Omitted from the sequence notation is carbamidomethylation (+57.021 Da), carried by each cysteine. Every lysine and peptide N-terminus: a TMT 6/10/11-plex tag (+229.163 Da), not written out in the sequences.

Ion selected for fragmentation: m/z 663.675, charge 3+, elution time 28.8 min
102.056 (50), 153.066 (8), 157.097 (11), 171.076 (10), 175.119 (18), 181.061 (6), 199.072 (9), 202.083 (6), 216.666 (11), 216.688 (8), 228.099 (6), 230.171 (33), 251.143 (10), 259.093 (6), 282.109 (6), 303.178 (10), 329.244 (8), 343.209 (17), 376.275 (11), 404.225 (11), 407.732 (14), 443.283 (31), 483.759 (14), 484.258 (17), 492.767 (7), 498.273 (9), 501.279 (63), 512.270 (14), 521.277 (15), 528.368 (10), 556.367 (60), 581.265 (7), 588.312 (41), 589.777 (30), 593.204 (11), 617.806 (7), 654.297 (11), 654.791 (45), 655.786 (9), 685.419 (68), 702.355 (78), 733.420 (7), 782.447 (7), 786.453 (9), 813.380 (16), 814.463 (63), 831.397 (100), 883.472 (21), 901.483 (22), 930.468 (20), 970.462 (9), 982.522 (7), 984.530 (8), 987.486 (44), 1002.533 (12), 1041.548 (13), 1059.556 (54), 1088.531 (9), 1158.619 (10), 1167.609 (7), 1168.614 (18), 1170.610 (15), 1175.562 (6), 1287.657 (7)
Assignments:
175.119 → y1
303.178 → y3
404.225 → y4
501.279 → y5
251.143 → y5++
588.312 → y6
702.355 → y7
831.397 → y8
930.468 → y9
987.486 → y10
1088.531 → y11
1175.562 → y12
329.244 → b1
443.283 → b2
556.367 → b3
901.483 → b6
1002.533 → b7
1059.556 → b8
1158.619 → b9
1287.657 → b10
484.258 → y5-NH3
813.380 → y8-H2O
970.462 → y10-NH3
883.472 → b6-H2O
984.530 → b7-H2O
1041.548 → b8-H2O
528.368 → a3
157.097 → GV internal
202.083 → NS internal
259.093 → EE internal
102.056 → immonium E
230.171 → whole tag
Interpretation: VNLEESTGVENSPTGAR
Assignment confidence: near certain
Matched intensity: 63% | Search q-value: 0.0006 | Protein: Sec1 family domain-containing protein 1 (Scfd1, Q62991) | Organism: Rattus norvegicus

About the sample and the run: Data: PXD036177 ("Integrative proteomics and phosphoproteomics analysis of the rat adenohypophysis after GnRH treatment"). Origin (species): Rattus norvegicus. Recorded for this sample: material: adenohypophysis; multiplexed conditions: negative control and GnRH (gonadorelin) treated. The digesting enzyme was trypsin. Precursors were fragmented using HCD; instrument: Q Exactive HF.